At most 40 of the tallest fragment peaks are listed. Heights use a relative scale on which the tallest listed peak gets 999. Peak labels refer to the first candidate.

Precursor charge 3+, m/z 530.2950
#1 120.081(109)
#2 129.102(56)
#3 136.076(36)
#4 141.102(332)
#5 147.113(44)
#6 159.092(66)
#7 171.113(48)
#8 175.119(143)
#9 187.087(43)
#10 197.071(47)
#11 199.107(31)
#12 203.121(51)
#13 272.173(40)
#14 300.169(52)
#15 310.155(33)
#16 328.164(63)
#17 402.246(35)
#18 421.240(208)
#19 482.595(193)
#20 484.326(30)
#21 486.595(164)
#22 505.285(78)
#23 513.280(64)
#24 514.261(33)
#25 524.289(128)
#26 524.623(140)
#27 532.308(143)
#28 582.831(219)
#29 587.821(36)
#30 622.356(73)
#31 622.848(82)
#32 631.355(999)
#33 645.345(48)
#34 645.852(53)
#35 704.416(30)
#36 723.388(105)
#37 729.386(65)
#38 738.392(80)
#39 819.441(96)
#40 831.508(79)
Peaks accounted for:
175.12  y1
484.33  y4
532.31  y8++
582.83  y9++
631.36  y10++
421.24  y10+++
328.16  b2
622.36  y10-H2O++
622.85  y10-NH3++
310.16  b2-H2O
300.17  a2
524.29  precursor-H2O+++
524.62  precursor-NH3+++
171.11  int(PT-CO)
199.11  int(PT)
120.08  imm F
159.09  imm W
Proposed sequence: [Acetyl]-VWPTFFERPLVR, probable, 90%
PTMs: acetylation on the N-terminus; Formula: C78H113N19O17; Calculated monoisotopic mass: 1587.8562 Da; Precursor error: +4.4 ppm; Explained intensity: 59%; From protein: Aldo-keto reductase family 1 member B15 (AKR1B15, C9JRZ8); Location: 79-90; Measured neutral mass: 1587.863 Da; Residues whose order the peaks leave open: V1-W2, F5-R8, P9-V11

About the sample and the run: In terms of species, the sample is from Homo sapiens. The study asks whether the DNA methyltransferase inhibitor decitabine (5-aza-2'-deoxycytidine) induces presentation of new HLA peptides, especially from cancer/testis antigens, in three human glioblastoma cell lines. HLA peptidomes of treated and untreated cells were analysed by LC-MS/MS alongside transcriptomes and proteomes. Experimental condition: material: glioblastoma cell line cells. Fragmentation method: HCD.